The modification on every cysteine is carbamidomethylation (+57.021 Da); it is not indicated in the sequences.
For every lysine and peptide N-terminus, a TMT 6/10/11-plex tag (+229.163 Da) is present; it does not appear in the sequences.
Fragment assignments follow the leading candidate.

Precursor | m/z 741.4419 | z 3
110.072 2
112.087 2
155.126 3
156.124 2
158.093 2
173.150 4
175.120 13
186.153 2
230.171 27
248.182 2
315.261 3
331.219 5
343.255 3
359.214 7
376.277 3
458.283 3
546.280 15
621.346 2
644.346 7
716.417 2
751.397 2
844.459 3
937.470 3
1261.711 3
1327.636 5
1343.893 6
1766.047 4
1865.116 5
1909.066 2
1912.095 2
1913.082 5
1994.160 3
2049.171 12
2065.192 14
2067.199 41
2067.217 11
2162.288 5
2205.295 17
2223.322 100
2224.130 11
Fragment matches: {"175.120": "y1 +R", "1343.893": "y9", "359.214": "b1 +E", "458.283": "b2 +V", "621.346": "b3 +Y", "158.093": "y1-NH3", "331.219": "a1", "112.087": "imm R-NH3", "230.171": "tag ion"}
Peptide candidates:
- EVYEEAGVKGKLGR (90%)
PTMs: only the fixed ones; Formula: C91[13C]12H171N22[15N]3O28; Calculated monoisotopic mass: 2221.3039 Da; Share of listed intensity explained: 19%

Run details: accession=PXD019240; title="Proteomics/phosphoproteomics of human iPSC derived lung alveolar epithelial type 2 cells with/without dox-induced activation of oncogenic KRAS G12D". Species: Homo sapiens. Experimental condition: strain: iPSC line with NKX2-1 GFP and SFTPC tdTomato reporters; material: iPSC-derived alveolar epithelial type 2 cells; genotype: doxycycline-inducible KRAS G12D in AAVS1; extract: whole proteome; tmt mix: doxycycline vs vehicle. Proteolysis: trypsin. Note that the instrument was Q Exactive HF-X. Note that fragments of known charge are reported as if singly charged.